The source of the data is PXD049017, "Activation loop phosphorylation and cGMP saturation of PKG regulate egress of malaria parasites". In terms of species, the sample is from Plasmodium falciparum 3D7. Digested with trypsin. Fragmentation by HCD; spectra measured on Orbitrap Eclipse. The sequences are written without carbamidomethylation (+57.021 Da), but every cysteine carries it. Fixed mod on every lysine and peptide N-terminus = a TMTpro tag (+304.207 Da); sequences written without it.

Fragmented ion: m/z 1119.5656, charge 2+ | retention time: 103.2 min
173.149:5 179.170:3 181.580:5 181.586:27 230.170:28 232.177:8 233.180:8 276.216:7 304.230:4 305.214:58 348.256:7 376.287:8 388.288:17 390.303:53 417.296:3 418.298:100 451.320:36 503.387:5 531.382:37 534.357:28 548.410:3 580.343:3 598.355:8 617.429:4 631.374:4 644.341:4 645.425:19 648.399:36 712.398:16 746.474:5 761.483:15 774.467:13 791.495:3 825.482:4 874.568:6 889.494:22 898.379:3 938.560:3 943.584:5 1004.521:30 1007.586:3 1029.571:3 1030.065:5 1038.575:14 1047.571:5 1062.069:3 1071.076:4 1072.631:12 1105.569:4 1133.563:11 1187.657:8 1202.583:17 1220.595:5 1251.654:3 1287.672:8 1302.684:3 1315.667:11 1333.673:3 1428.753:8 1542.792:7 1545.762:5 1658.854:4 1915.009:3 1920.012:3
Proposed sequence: IINEDDES[Phospho]LLNM[Oxidation]K
Estimated confidence: high, 99%
PTMs: phosphorylation on S8 and oxidation on M12 | Molecular formula: C80[13C]14H159N18[15N]4O35PS | Calculated monoisotopic mass: 2237.1148 Da | Mass error: +0.8 ppm | Protein's organism: Plasmodium falciparum | Order taken from the database: none
Peak identities: 418.298 b1, 305.214 tag ion, 390.303 a1, 531.382 b2, 451.320 y1, 648.399 y3-CH4SO, 1004.521 b6, 534.357 y2-CH4SO, 889.494 b5, 645.425 b3, 1202.583 b8-H3PO4, 712.398 y3, 761.483 y4-CH4SO, 774.467 b4, 1315.667 b9-H3PO4, 1133.563 b7, 1428.753 b10-H3PO4, 598.355 y2, 1542.792 b11-H3PO4, 874.568 y5-CH4SO, 746.474 a4, 503.387 a2, 825.482 y4, 1105.569 y6, 617.429 a3, 938.560 y5, 1007.586 y6-H3PO4, 1251.654 y8-H3PO4, 580.343 y2-H2O